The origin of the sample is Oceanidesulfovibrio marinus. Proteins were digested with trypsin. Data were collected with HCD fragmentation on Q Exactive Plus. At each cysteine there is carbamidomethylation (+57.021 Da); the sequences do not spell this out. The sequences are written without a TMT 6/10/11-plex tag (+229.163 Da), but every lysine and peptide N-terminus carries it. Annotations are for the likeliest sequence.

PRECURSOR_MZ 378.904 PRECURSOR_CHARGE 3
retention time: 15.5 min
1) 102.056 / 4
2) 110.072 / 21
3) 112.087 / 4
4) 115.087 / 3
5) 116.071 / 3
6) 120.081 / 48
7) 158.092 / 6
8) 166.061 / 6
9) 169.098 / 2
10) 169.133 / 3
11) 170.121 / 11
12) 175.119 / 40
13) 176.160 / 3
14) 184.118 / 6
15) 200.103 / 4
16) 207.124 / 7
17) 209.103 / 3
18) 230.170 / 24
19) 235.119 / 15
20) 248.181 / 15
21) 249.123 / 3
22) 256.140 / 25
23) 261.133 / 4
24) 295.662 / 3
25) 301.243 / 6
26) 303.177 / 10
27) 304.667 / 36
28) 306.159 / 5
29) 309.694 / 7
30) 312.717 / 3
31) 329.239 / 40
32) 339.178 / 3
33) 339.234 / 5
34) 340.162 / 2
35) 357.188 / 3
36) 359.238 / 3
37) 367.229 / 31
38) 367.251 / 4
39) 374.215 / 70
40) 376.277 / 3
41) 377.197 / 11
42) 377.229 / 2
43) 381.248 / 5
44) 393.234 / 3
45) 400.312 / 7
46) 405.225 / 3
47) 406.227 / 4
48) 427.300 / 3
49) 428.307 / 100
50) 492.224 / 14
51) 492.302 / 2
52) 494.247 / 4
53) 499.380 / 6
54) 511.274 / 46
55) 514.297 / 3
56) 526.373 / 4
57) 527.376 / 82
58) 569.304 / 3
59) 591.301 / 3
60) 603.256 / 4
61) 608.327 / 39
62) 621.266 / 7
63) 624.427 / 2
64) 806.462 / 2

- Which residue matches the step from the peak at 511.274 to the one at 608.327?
  Peak-to-peak difference 97.053; matches proline (P), residue mass 97.053.

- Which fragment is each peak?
  - imm(H), 110.072
- imm(R-NH3), 112.087
- y1-NH3, 158.092
- y1, 175.119
- AQ internal, 200.103
- PH-CO internal, 207.124
- HA internal, 209.103
- intact tag, 230.170
- PH internal, 235.119
- y4++, 256.140
- a1, 301.243
- y2, 303.177
- y5++, 304.667
- PHA internal, 306.159
- b1, 329.239
- y3-NH3, 357.188
- y3, 374.215
- b5++, 381.248
- a2, 400.312
- VPHA internal, 405.225
- b2, 428.307
- y4-NH3, 494.247
- a3, 499.380
- y4, 511.274
- b3, 527.376
- y5-NH3, 591.301
- y5, 608.327
- b4, 624.427
- y7, 806.462

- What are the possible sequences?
  VVVPHAQR
Confidence: 99%

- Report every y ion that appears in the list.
  y1, y2, y3, y4, y5 and y7.

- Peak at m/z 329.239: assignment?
  The m/z 329.239 peak is b1, meaning the first residue (V), charge 1+.

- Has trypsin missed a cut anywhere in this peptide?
  None present.